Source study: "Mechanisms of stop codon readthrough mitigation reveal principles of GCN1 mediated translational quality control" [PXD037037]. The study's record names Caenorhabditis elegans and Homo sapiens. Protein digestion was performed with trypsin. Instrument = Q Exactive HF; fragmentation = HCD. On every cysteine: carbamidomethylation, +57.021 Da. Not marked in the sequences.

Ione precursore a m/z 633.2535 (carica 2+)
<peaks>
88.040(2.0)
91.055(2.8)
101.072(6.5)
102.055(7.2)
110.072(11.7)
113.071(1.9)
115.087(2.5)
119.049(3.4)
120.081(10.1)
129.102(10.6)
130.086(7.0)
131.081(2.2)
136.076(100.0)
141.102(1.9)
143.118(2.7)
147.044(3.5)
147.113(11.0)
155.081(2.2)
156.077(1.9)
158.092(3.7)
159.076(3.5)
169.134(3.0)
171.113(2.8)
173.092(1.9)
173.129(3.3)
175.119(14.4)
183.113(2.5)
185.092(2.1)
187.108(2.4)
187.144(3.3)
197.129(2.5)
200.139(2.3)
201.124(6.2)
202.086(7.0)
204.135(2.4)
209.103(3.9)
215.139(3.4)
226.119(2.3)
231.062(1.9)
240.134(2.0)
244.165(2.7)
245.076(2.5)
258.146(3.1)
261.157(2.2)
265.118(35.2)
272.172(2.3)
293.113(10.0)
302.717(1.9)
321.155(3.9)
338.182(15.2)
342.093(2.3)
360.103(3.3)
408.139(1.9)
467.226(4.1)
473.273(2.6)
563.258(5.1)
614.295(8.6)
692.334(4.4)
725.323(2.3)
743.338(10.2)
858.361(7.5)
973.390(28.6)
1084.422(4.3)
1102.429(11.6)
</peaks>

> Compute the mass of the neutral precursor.
Subtract 1.00728 from the m/z and multiply the result by 2: 1264.492 Da.

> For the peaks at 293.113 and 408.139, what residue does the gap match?
gap=115.026; residue=aspartate (D); residue mass=115.027

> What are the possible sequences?
YEDDEFEYR
Certainty: confident, 99%

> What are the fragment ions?
y1 (175.119), y2 (338.182), y3 (467.226), y4 (614.295), y5 (743.338), y6 (858.361), y7 (973.390), y8 (1102.429), b2 (293.113), b3 (408.139), y1-NH3 (158.092), y2-NH3 (321.155), y5-H2O (725.323), y8-H2O (1084.422), a2 (265.118), internal-DD (231.062), internal-ED (245.076), internal-EDD-H2O (342.093), internal-EDD (360.103), immonium D (88.040), immonium E (102.055), immonium F (120.081), immonium Y (136.076)

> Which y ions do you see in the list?
y1, y2, y3, y4, y5, y6, y7 and y8.

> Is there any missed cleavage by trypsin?
Zero missed sites.

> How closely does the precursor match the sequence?
Theoretical m/z = 633.2515, thus error = +3.2 ppm.